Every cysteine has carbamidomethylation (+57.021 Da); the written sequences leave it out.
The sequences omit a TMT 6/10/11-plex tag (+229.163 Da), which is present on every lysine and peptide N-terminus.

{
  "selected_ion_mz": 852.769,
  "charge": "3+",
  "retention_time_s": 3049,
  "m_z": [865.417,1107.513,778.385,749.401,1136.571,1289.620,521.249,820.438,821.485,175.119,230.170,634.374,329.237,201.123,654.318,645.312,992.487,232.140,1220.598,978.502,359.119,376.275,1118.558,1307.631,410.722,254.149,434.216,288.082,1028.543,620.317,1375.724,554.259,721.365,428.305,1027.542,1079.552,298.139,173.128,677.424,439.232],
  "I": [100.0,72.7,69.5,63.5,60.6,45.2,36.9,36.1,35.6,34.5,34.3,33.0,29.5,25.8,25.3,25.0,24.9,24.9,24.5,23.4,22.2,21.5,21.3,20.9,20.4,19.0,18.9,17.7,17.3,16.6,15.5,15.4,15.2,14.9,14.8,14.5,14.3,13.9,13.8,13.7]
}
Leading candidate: AYGLDAGDDLSIGTLSGTVSAMGR
Estimated confidence: 99%
Mods: only the fixed ones | Theoretical neutral mass: 2555.2740 Da | Cleavages seen: 18 of 23 | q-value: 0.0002
Annotation:
173.128: int. LS-28
175.119: y(1)
201.123: int. LS
230.170: tag ion
232.140: y(2)
288.082: int. GDD
359.119: int. DAGD
434.216: y(4)
521.249: y(5)
620.317: y(6)
634.374: b(4)
721.365: y(7)
749.401: b(5)
778.385: y(8)
820.438: b(6)
865.417: y(9)
978.502: y(10)
992.487: b(8)
1079.552: y(11)
1107.513: b(9)
1118.558: y(12)-18
1136.571: y(12)
1220.598: b(10)
1289.620: b(11)-18
1307.631: b(11)

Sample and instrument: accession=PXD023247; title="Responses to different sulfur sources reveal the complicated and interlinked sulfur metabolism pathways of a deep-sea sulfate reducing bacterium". The sample was prepared from Oceanidesulfovibrio marinus. Experimental condition: run type: fraction series; strain: CS1; material: cells. Proteolysis was carried out with trypsin. For these measurements the instrument was Q Exactive Plus and fragmentation was done by HCD.